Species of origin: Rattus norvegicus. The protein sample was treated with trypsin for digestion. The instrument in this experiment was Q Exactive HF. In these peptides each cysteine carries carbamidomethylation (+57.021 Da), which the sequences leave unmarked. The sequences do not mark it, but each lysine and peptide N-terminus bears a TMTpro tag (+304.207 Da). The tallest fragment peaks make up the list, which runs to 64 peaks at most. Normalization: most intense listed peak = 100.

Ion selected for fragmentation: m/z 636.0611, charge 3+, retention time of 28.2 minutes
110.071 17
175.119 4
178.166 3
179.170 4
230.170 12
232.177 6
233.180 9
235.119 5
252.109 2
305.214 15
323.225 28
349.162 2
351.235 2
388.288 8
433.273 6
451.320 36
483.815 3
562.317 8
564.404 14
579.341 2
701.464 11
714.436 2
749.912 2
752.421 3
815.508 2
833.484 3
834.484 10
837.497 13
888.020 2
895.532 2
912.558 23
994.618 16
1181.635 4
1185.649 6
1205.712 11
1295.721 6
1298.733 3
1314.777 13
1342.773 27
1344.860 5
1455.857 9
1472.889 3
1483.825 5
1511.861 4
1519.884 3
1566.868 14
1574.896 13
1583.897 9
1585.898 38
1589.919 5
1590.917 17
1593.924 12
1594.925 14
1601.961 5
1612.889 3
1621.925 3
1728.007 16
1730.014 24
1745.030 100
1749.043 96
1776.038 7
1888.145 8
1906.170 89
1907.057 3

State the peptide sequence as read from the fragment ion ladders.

The precursor sits at m/z 636.0611 with charge 3+, so the neutral mass is 1905.161 Da.

The y ladder begins at 19.018 (water plus a proton) and is read from the C-terminus:
y1 451.320: +432.302 = K(+304.21)
y2 564.404: +113.084 = L/I
y3 701.464: +137.060 = H
y4 815.508: +114.044 = N
y5 912.558: +97.050 = P
y6 1344.860: +432.302 = K(+304.21)
What remains between the final y ion and the whole peptide (MH+)? 561.31 = a gap that may be A + W, or C(+57.02) + P, or E + Q, after taking off the terminal +304.21 (this step gives no order)

Starting from a proton (1.007), the b series reads from the N-terminus:
b1 433.273: +432.266 = Q with the terminal +304.21
b2 562.317: +129.044 = E
b3 994.618: +432.301 = K(+304.21)
b5 1205.712: +211.094 = a gap that may be N + P (this step gives no order)
b6 1342.773: +137.061 = H
b7 1455.857: +113.084 = L/I
Between the last b ion and the whole peptide (MH+ - H2O): 432.30 = K(+304.21)

Result: QEKPNHIK, 1905.162 Da (calculated). These steps cannot tell L from I.

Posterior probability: 0.99
Annotation:
p	1906.170
y1	451.320
b6	1342.773
y5	912.558
immonium H	110.071
b3	994.618
cleaved tag	305.214
y2	564.404
a6	1314.777
b5	1205.712
y3	701.464
b7	1455.857
b2	562.317
b1	433.273
y6	1344.860
y5-NH3	895.532
y4	815.508
y3++	351.235
int(PNH)	349.162